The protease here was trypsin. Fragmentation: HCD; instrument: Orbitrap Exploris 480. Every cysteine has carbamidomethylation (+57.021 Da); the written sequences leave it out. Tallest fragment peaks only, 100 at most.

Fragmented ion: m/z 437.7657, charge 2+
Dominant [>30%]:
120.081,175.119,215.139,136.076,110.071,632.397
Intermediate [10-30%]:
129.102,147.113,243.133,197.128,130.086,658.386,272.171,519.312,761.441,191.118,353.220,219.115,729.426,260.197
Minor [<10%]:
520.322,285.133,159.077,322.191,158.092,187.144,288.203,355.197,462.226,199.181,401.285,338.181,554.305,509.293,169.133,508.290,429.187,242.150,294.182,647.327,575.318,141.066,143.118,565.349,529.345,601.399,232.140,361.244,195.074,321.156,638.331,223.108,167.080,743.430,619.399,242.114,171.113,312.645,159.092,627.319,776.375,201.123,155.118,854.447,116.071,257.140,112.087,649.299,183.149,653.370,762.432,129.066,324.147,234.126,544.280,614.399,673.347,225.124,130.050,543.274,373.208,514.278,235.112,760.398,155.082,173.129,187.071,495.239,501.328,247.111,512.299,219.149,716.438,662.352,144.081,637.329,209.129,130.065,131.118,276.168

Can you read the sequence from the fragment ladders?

The precursor is at m/z 437.7657, its charge is 2+, and its neutral mass is 873.517 Da.

y series, read from the C-terminus, beginning at water plus a proton (19.018):
y1 147.113: +128.095 = K
y2 260.197: +113.084 = L/I
y3 361.244: +101.047 = T
y5 519.312: +158.068 = maybe A + S, or G + T; order not shown
y6 632.397: +113.085 = L/I
y7 761.441: +129.044 = E
Difference between MH+ and the last y ion: 113.08 = L/I

That gives LEL[158.068]TLK; these steps do not settle the rest. L stands for leucine or isoleucine, which have the same mass.

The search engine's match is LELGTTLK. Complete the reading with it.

GT accounts for the 158.068 gap (calc. 158.069).
The peptide's calculated mass is 873.517 Da.

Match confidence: confident
Assigned peaks:
  215.14 a(2)
  632.40 y(6)
  129.10 y(1)-H2O
  147.11 y(1)
  243.13 b(2)
  130.09 y(1)-NH3
  519.31 y(5)
  761.44 y(7)
  260.20 y(2)
  361.24 y(3)
  743.43 y(7)-H2O
  225.12 b(2)-H2O
  373.21 internal-LGTT
Probably mixed in: FAEQLIR (2+), giving y(1) 175.12, y(2) 288.20, y(3) 401.29, y(4) 529.35, y(5) 658.39, y(6) 729.43